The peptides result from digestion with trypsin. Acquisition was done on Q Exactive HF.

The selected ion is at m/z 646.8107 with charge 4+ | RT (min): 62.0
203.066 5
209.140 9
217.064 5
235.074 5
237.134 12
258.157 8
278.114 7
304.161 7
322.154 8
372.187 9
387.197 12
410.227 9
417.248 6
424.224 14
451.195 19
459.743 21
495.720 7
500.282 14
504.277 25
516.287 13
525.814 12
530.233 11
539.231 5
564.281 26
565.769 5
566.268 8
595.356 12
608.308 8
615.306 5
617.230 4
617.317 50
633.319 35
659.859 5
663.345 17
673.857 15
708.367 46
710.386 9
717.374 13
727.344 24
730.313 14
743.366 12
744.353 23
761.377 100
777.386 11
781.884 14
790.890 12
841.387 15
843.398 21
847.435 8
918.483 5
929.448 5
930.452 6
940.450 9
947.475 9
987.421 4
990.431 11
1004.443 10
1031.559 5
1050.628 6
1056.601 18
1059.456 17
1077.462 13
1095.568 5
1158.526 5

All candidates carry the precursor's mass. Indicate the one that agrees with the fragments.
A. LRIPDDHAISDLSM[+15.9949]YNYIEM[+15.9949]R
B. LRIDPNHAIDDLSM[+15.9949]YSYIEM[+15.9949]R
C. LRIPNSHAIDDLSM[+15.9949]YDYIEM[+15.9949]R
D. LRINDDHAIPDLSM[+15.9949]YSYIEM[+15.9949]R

LRIPDDHAISDLSM[+15.9949]YNYIEM[+15.9949]R, labeled A. Compare the matched b and y ions: 19 for A, 6 for B, 5 for C and 5 for D.

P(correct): 0.99
Peak labels: 203.066 [SD internal] | 217.064 [SM[+15.9949]-H2O internal] | 235.074 [SM[+15.9949] internal] | 258.157 [y(2)-CH4SO] | 278.114 [YN internal] | 322.154 [y(2)] | 387.197 [y(3)-CH4SO] | 424.224 [b(7) 2+] | 451.195 [y(3)] | 459.743 [b(8) 2+] | 500.282 [y(4)-CH4SO] | 516.287 [b(9) 2+] | 564.281 [y(4)] | 595.356 [b(5)] | 608.308 [b(11)-H2O 2+] | 617.317 [b(11) 2+] | 663.345 [y(5)-CH4SO] | 673.857 [b(12) 2+] | 708.367 [b(13)-H2O 2+] | 710.386 [b(6)] | 717.374 [b(13) 2+] | 727.344 [y(5)] | 777.386 [y(6)-CH4SO] | 781.884 [b(14)-H2O 2+] | 790.890 [b(14) 2+] | 841.387 [y(6)] | 847.435 [b(7)] | 918.483 [b(8)] | 929.448 [b(16) 2+] | 940.450 [y(7)-CH4SO] | 987.421 [y(7)-NH3] | 1004.443 [y(7)] | 1031.559 [b(9)]